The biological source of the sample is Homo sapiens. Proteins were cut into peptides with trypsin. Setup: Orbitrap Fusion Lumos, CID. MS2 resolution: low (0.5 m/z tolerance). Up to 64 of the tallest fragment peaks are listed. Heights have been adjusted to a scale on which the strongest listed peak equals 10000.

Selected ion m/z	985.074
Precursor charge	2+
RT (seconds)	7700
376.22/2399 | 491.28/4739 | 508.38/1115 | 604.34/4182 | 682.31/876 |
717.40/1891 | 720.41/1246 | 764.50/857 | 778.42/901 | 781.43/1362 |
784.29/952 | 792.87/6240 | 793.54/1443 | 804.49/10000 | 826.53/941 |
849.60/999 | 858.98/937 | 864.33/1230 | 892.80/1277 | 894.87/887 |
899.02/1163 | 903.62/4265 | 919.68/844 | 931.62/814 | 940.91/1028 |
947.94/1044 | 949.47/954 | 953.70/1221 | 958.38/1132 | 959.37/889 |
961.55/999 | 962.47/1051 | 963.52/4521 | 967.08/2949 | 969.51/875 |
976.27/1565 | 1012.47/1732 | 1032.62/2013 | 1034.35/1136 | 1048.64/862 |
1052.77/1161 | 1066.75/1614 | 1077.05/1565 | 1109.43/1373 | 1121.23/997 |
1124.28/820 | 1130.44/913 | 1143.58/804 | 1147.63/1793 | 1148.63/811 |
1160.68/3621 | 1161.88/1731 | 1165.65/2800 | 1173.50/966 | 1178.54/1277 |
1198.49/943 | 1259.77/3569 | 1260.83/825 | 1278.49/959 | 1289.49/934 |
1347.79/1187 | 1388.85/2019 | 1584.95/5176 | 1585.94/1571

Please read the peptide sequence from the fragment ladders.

The precursor appears at m/z 985.074 with charge 2+; its neutral mass is 1968.133 Da.

y series, C-terminal residue first, counted from water plus a proton (19.018):
y1 376.22: +357.20 = K(+229.16)
y2 491.28: +115.06 = D
y3 604.34: +113.06 = L/I
y4 717.40: +113.06 = L/I
y5 804.49: +87.09 = S
y6 903.62: +99.13 = V
y7 1032.62: +129.00 = E
y8 1160.68: +128.06 = Q
y9 1259.77: +99.09 = V
y10 1388.85: +129.08 = E
y12 1584.95: +196.10 = maybe P + V; order not shown
Delta (MH+ - last y): 384.19 = a gap that this step does not resolve

From these steps alone: [384.19][196.10]EVQEVSLLDK[+229.1629]. Read L as L or I.

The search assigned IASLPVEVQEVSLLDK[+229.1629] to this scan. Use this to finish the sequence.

The gap of 384.19 is IASL, calculated 384.237.
The gap of 196.10 is PV, calculated 196.121.
Peptide mass: 1968.135 Da (calculated).

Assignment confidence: confident
Fragment assignments:
y1: 376.22
y2: 491.28
y3: 604.34
y4: 717.40
y12²⁺: 792.87
y5: 804.49
y13²⁺: 849.60
y6: 903.62
precursor-H2O²⁺: 976.27
y7: 1032.62
b10-H2O: 1048.64
b11-H2O: 1147.63
y8: 1160.68
b11: 1165.65
y9: 1259.77
y9 iso1: 1260.83
b13-H2O: 1347.79
y10: 1388.85
y12: 1584.95
y12 iso1: 1585.94